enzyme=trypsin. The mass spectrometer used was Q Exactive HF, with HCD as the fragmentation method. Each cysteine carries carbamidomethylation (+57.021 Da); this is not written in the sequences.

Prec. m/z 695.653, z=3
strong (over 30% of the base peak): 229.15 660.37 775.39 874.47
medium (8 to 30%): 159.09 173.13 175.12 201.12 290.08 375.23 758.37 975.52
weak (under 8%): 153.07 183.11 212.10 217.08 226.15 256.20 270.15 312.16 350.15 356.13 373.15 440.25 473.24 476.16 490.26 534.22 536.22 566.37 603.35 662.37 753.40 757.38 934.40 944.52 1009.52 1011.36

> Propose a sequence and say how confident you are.
WGEYWCEVTVN[+0.9840]GLDTVR
Estimated confidence: near certain

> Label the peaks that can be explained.
175.12,y(1)
375.23,y(3)
490.26,y(4)
603.35,y(5)
660.37,y(6)
775.39,y(7)
874.47,y(8)
975.52,y(9)
373.15,b(3)
536.22,b(4)
1011.36,b(7)
473.24,y(4)-NH3
757.38,y(7)-H2O
758.37,y(7)-NH3
173.13,int. VT-CO
183.11,int. VT-H2O
201.12,int. VT
217.08,int. DT
290.08,int. CE
476.16,int. WCE
159.09,immonium W

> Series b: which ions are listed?
b3, b4 and b7.